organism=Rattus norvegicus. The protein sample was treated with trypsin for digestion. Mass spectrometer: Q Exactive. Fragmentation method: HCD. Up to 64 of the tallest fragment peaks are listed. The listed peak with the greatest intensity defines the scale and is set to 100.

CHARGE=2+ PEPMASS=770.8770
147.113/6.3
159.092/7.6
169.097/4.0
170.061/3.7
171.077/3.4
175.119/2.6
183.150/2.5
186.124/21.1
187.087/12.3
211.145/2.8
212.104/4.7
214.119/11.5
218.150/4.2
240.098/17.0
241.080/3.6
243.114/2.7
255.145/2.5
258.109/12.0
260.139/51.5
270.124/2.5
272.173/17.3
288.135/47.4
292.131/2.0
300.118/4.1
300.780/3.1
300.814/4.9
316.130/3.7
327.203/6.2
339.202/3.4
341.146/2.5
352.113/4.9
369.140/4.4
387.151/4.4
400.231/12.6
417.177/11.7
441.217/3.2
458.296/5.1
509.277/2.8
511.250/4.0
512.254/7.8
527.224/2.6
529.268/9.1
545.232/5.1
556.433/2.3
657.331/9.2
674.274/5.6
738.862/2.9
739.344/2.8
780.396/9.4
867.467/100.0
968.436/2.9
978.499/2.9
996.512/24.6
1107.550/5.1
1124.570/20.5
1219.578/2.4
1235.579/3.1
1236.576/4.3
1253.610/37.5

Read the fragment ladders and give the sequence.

From precursor m/z 770.8770 and charge 2+, the neutral mass comes to 1539.739 Da.

With water plus a proton (19.018) as the starting point, the y ladder from the C-terminus reads:
y1 175.119: +156.101 = R
y2 272.173: +97.054 = P
y3 400.231: +128.058 = Q
y4 529.268: +129.037 = E
y5 657.331: +128.063 = Q
y7 867.467: +210.136 = possibly L/I + P
y8 996.512: +129.045 = E
y9 1124.570: +128.058 = Q
y10 1253.610: +129.040 = E
The last y ion falls 287.14 short of MH+, which corresponds to possibly M + R, or T + W

b ladder (N-terminus first), start = proton (1.007):
b2 288.135: +287.128 = possibly M + R, or T + W
b3 417.177: +129.042 = E
b4 545.232: +128.055 = Q
b5 674.274: +129.042 = E

From these steps alone: {287.128}EQE{210.136}QEQPR.

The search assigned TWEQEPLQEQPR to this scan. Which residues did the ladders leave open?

TW weighs 287.127, for the gap of 287.128.
PL weighs 210.137, for the gap of 210.136.
Peptide mass: 1539.732 Da (calculated).

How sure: almost certain, 99%
Interpreted peaks:
y1: 175.12
y2: 272.17
y3: 400.23
y4: 529.27
y5: 657.33
y7: 867.47
y8: 996.51
y9: 1124.57
y10: 1253.61
b2: 288.14
b3: 417.18
b4: 545.23
b5: 674.27
y2-NH3: 255.15
y8-H2O: 978.50
y9-NH3: 1107.55
y10-NH3: 1236.58
b2-H2O: 270.12
b4-H2O: 527.22
a2: 260.14
int. PL-CO: 183.15
int. PL: 211.15
int. EQ-H2O: 240.10
int. EQ: 258.11
int. WE: 316.13
int. PLQ: 339.20
int. EQE-H2O: 369.14
int. EQE: 387.15
Imm-W: 159.09